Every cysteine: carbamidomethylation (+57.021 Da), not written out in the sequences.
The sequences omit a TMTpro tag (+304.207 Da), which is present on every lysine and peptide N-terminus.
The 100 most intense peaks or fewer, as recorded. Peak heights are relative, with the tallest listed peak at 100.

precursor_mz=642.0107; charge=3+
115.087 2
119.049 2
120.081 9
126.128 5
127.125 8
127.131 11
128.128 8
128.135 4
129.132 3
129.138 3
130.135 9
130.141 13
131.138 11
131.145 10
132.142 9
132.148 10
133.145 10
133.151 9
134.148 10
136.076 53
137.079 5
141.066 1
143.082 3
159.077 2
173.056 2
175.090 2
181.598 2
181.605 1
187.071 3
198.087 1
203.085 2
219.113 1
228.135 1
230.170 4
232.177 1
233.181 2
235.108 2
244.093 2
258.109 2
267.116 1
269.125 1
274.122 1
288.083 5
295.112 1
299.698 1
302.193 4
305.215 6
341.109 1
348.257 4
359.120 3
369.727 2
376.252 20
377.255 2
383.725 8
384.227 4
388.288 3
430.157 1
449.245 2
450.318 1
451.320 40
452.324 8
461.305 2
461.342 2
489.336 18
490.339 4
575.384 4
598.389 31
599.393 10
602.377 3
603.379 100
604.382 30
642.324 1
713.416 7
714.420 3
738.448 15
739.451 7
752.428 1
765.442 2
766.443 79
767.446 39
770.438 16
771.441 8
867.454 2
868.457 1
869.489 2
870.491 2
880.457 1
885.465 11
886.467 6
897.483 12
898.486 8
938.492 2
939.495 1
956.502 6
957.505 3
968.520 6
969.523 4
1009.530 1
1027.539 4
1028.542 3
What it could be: {"AINYMAADGDFK": "99%"}
Elemental formula: C74[13C]14H136N16[15N]4O25S; Calculated mass: 1923.0057 Da; Mass error: +2.4 ppm; Matched intensity: 94%; Cleavages seen: 11 of 11; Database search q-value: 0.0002; Species: Mus musculus; Neutral mass: 1923.010 Da; Termini: one end was not made by the enzyme; Order taken from the database: none
Peaks accounted for: 451.320 y1 +K | 598.389 y2 +F | 299.698 y2++ | 713.416 y3 +D | 770.438 y4 +G | 885.465 y5 +D | 956.502 y6 +A | 1027.539 y7 +A | 376.252 b1 +A | 489.336 b2 +I | 603.379 b3 +N | 766.443 b4 +Y | 897.483 b5 +M | 968.520 b6 +A | 752.428 y4-H2O | 867.454 y5-H2O | 938.492 y6-H2O | 1009.530 y7-H2O | 880.457 b5-NH3 | 348.257 a1 | 461.342 a2 | 575.384 a3 | 738.448 a4 | 869.489 a5 | 115.087 internal AA-CO | 143.082 internal AA | 159.077 internal AD-CO | 173.056 internal DG | 175.090 internal MA-CO | 187.071 internal AD | 203.085 internal MA | 228.135 internal IN | 244.093 internal ADG | 258.109 internal AAD | 267.116 internal YM-CO | 274.122 internal MAA | 288.083 internal DGD | 295.112 internal YM | 359.120 internal ADGD | 120.081 F immonium | 136.076 Y immonium | 305.215 cleaved tag | 126.128 tag reporter | 127.125 tag reporter | 127.131 tag reporter | 128.128 tag reporter | 128.135 tag reporter | 129.132 tag reporter | 129.138 tag reporter | 130.135 tag reporter | 130.141 tag reporter | 131.138 tag reporter | 131.145 tag reporter | 132.142 tag reporter | 132.148 tag reporter | 133.145 tag reporter | 133.151 tag reporter | 134.148 tag reporter | 137.079 Y immonium iso1 | 377.255 b1 iso1 | 452.324 y1 iso1 | 490.339 b2 iso1 | 599.393 y2 iso1 | 604.382 b3 iso1 | 714.420 y3 iso1 | 739.451 a4 iso1 | 767.446 b4 iso1 | 771.441 y4 iso1 | 868.457 y5-H2O iso1 | 870.491 a5 iso1 | 886.467 y5 iso1 | 898.486 b5 iso1 | 939.495 y6-H2O iso1 | 957.505 y6 iso1 | 969.523 b6 iso1 | 1028.542 y7 iso1

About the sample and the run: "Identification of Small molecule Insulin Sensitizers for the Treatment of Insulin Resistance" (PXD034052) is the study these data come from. Organism: Mus musculus. The sample: multiplex: pooled TMTpro-16plex channels of mixed experimental conditions. Digestion was done with trypsin. Peptides were fragmented with HCD and the spectra were recorded on Orbitrap Eclipse.